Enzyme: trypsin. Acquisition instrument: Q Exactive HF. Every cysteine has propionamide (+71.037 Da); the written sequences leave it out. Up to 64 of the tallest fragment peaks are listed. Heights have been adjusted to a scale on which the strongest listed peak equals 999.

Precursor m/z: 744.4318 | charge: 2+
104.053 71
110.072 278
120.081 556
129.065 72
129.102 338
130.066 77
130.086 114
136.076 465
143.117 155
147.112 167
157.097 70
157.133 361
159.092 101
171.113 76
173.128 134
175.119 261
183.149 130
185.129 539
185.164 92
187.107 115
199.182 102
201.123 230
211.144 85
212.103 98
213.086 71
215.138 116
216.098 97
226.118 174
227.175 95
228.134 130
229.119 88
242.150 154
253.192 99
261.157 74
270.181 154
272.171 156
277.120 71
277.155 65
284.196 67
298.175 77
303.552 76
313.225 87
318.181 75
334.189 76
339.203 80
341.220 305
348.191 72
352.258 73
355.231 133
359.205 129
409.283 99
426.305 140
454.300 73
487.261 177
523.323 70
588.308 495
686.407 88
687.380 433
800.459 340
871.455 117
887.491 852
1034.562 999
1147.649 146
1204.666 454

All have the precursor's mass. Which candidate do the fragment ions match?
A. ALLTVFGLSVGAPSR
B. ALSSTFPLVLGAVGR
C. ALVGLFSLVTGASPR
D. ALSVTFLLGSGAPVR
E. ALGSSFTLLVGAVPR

Option C: ALVGLFSLVTGASPR. Compare the matched b and y ions: 4 for A, 2 for B, 15 for C, 2 for D and 4 for E.

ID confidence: high
Ion assignments:
ion	m/z
F immonium	120.081
internal GA	129.065
internal VG-CO	129.102
internal GL-CO	143.117
internal VG	157.097
a2	157.133
internal GL	171.113
internal SL-CO	173.128
y1	175.119
b2	185.129
internal SL	201.123
internal GAS	216.098
internal LF	261.157
internal LVG	270.181
y2	272.171
b3	284.196
a4	313.225
internal GLF	318.181
b4	341.220
internal LFS	348.191
y3	359.205
a5	426.305
b5	454.300
y5	487.261
y6	588.308
y7	687.380
y8	800.459
y9	887.491
y10	1034.562
y11	1147.649
y12	1204.666